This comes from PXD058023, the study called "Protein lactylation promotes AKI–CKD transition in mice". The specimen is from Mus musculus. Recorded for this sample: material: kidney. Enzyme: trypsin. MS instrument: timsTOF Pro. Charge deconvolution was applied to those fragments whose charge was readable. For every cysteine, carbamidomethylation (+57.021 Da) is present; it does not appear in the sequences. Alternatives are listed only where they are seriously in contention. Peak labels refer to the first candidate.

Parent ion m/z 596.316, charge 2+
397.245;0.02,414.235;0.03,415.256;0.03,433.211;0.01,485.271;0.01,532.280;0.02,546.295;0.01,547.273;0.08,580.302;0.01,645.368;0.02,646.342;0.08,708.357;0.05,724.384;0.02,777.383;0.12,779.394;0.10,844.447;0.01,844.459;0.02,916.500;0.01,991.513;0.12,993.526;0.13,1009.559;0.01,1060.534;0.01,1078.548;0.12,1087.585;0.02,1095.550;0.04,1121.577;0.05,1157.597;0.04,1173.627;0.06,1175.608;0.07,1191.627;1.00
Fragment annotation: 547.273 y5, 646.342 y6 +V, 777.383 y7 +M, 991.513 y8 +K(+86.04), 1078.548 y9 +S, 415.256 b3 +ISK(+86.04), 546.295 b4 +M, 645.368 b5 +V, 1060.534 y9-H2O, 397.245 b3-H2O, 1191.627 prec, 433.211 internal SK(+86.04)M, 532.280 internal SK(+86.04)MV
Plausible peptides: {"ISK(+86.04)MVPTSDK": 0.90}
PTMs: hydroxyisobutyrylation on K3
Cleavages seen: 5 of 9
Organism: Mus musculus
Observed mass: 1190.617 Da
Order not shown by the fragments: P6-K10